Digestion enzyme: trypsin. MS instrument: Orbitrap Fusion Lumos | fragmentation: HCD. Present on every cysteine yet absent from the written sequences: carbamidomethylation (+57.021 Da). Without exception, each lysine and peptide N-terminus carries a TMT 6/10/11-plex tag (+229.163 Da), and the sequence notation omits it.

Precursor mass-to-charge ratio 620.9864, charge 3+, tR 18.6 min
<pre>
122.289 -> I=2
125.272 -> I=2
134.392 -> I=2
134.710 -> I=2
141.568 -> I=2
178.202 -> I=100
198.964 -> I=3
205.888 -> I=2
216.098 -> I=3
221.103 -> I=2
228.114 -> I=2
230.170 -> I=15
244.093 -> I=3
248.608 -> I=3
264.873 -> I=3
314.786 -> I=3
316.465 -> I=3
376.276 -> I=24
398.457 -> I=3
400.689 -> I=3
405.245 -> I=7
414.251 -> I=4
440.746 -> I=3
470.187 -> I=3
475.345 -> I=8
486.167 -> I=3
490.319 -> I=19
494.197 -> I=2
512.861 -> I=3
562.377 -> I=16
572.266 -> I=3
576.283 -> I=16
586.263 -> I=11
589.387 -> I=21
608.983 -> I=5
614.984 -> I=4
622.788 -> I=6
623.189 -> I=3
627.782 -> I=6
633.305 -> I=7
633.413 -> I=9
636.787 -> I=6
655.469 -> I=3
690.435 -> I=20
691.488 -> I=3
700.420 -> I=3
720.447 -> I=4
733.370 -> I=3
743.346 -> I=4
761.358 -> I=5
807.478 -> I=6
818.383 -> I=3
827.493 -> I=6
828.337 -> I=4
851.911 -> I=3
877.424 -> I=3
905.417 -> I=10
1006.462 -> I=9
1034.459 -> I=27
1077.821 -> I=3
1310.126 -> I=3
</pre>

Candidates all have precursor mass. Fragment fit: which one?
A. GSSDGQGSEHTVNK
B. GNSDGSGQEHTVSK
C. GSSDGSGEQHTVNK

Candidate A. b and y ions that find a matching peak: 15 for A, 3 for B and 12 for C.

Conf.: high, 99%
Ion assignments: 1034.459 = b9, 376.276 = y1, 589.387 = y3, 690.435 = y4, 490.319 = y2, 576.283 = b4, 230.170 = tag ion, 586.263 = b10^2, 905.417 = b8, 1006.462 = a9, 405.245 = y5-18^2, 633.305 = b5, 627.782 = b11-18^2, 636.787 = b11^2, 827.493 = y5, 761.358 = b6, 614.984 = precursor-18^3, 414.251 = y5^2, 743.346 = b13^2, 877.424 = a8, 818.383 = b7, 733.370 = a6